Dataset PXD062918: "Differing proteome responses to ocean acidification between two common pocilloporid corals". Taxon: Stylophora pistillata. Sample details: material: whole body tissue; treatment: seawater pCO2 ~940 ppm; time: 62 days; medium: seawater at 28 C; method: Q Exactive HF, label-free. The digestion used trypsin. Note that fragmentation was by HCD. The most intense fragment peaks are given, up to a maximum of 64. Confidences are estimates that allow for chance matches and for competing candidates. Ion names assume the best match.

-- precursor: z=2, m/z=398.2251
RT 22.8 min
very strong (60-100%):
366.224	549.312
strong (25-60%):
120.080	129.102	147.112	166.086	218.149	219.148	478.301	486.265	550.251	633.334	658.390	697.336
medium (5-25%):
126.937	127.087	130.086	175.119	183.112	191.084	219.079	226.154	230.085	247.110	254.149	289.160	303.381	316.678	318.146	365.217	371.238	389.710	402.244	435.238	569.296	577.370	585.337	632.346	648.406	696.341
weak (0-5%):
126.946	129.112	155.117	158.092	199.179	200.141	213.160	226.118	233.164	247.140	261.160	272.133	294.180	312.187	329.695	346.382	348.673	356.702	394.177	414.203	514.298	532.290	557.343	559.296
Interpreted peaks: 147.112 (y1 +K); 218.149 (y2 +A); 365.217 (y3 +F); 478.301 (y4 +L); 577.370 (y5 +V); 648.406 (y6 +A); 219.079 (b2 +M(+15.99)A); 318.146 (b3 +V); 129.102 (y1-H2O); 130.086 (y1-NH3); 254.149 (b3-CH4SO); 514.298 (b5-CH4SO); 585.337 (b6-CH4SO); 191.084 (a2); 366.224 (parent-CH4SO 2+); 389.710 (parent-NH3 2+); 120.080 (imm. F)
Best match: M(+15.99)AVLFAK - near certain
Monoisotopic mass: 794.4360 Da
Matched intensity: 41%
Bond coverage: 6 of 6
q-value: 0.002
Protein match: Vinculin (Vinc, A0A2B4SY67)
Position in protein: 836-842
Protein's organism: Stylophora pistillata
Observed mass: 794.436 Da
Residues the ladder does not order: none